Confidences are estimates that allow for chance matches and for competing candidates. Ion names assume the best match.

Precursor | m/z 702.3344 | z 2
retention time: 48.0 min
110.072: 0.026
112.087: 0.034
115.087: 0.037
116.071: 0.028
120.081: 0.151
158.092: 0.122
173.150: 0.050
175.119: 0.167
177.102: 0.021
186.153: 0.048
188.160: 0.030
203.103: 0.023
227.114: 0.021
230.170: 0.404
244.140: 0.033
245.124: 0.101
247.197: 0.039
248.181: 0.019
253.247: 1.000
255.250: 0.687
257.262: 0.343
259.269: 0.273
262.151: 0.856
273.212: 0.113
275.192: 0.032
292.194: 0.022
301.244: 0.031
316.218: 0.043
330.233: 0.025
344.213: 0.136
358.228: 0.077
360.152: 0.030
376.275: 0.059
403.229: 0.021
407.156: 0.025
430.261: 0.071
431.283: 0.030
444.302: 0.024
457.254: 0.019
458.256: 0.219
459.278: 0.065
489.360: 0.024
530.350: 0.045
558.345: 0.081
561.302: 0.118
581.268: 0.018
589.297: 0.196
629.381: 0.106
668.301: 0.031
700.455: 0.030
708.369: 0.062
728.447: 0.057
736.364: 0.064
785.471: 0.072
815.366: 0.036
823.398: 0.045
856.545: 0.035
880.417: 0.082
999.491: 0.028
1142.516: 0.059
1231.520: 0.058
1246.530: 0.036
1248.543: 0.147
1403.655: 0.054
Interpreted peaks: 175.12: y1 +R, 262.15: y2 +S, 581.27: y5 +GFD, 668.30: y6 +S, 815.37: y7 +F, 344.21: b1 +[+229.1629]-N, 458.26: b2 +N, 589.30: b3 +M, 736.36: b4 +F, 823.40: b5 +S, 880.42: b6 +G, 1142.52: b8 +FD, 158.09: y1-NH3, 244.14: y2-H2O, 245.12: y2-NH3, 360.15: y3-NH3, 316.22: a1, 430.26: a2, 561.30: a3, 708.37: a4, 1403.66: prec, 407.16: internal SGFD, 112.09: Imm-R-NH3, 120.08: Imm-F, 230.17: tag ion
Proposed peptides:
1) [+229.1629]-NNMFSGFDSR	99%
Formula: C57[13C]4H91N16[15N]O19S; Calculated monoisotopic mass: 1402.6502 Da; Intensity explained: 45%; Cleavages seen: 8 of 9; Organism: Pisum sativum; Cleavage: one end was not made by the enzyme; Order taken from the database: F7-D8

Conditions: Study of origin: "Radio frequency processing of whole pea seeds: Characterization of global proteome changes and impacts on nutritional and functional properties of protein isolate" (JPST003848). Organism: Lathyrus oleraceus subsp. oleraceus. Protein cleavage by trypsin. Spectrometer: Q Exactive.